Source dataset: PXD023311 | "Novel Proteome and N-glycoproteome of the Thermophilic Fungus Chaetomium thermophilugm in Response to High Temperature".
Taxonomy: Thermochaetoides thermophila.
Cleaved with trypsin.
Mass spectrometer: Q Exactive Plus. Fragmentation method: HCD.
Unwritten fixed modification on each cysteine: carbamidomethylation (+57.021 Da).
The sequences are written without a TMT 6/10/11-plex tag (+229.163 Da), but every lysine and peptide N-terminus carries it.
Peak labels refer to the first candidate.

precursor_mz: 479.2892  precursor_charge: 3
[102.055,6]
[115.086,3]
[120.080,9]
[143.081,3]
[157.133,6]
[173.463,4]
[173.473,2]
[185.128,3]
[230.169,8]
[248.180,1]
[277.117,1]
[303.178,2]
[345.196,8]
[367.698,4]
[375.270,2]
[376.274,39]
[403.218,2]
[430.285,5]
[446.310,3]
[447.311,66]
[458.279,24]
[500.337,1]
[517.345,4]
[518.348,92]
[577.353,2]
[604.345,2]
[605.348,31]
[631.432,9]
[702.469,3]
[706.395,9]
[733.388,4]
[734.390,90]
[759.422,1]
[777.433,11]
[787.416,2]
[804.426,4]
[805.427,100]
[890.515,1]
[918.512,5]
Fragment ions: {"int AA-CO": 115.086, "imm(F)": 120.080, "int AA": 143.081, "int AI-CO": 157.133, "int AI": 185.128, "intact tag": 230.169, "int FQ[Deamidated]": 277.117, "b1": 345.196, "y1": 376.274, "a2": 430.285, "y2": 447.311, "b2": 458.279, "y3-H2O": 500.337, "y3": 518.348, "a3": 577.353, "b3": 605.348, "y4": 631.432, "y5": 702.469, "a4": 706.395, "b4": 734.390, "a5": 777.433, "b5-H2O": 787.416, "b5": 805.427, "a6": 890.515, "b6": 918.512}
Peptide: DIFQ[Deamidated]AIAAK
Chance of being right: 0.99
Formula: C61[13C]8H112N12[15N]2O18
Monoisotopic mass: 1434.8488 Da
Mass error: -2.1 ppm
Explained intensity: 93%
Taxon: Chaetomium thermophilum